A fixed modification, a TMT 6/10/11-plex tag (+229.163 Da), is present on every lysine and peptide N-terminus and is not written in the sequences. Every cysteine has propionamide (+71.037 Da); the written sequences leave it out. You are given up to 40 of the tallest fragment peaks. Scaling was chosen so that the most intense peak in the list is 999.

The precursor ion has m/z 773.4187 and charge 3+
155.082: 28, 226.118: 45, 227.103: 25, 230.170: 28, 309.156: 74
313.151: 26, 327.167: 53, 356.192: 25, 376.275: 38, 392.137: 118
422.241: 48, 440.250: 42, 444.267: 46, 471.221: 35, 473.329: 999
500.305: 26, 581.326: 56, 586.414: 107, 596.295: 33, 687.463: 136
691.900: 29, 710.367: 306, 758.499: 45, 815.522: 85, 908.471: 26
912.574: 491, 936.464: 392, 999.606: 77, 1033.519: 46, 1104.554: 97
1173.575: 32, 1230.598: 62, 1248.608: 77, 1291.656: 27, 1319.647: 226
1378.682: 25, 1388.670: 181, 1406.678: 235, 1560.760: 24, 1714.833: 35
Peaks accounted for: 376.275 = y1 +K | 473.329 = y2 +P | 586.414 = y3 +I | 687.463 = y4 +T | 758.499 = y5 +A | 815.522 = y6 +G | 912.574 = y7 +P | 999.606 = y8 +S | 500.305 = y8++ | 691.900 = y13++ | 444.267 = b2 +VN[+0.9840] | 581.326 = b3 +H | 710.367 = b4 +E | 936.464 = b6 +PE | 1033.519 = b7 +P | 1104.554 = b8 +A | 596.295 = b9++ +S | 1248.608 = b10 +G | 1319.647 = b11 +A | 1406.678 = b12 +S | 1560.760 = b14 +PG | 1173.575 = b9-H2O | 1230.598 = b10-H2O | 1388.670 = b12-H2O | 1714.833 = b16-H2O | 908.471 = a6 | 1291.656 = a11 | 1378.682 = a12 | 155.082 = internal PG | 226.118 = internal PGA | 227.103 = internal EP | 313.151 = internal PASG | 327.167 = internal PGAT | 440.250 = internal PGATI | 471.221 = internal PASGAS | 230.170 = intact tag
Putative peptide: VN[+0.9840]HEPEPASGASPGATIPK (very strong)
Elemental formula: C96[13C]8H166N24[15N]2O33 | Error: +1.0 ppm | Backbone bonds with an ion: 16 of 18 | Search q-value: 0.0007 | Protein: Myc box-dependent-interacting protein 1 (Bin1, O08539) | Position in protein: 313-331 | Species: Mus musculus | Residues whose order the peaks leave open: V1-N2, P5-E6

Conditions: The sample is from Mus musculus. Recorded for this sample: material: brain myelin; mixed conditions: wild type and FA2H knockout at 6, 13 and 17 months. The proteins underwent trypsin digestion. The data come from LTQ Orbitrap Velos. Fragment peaks have been charge-reduced to 1+ wherever their charge could be determined.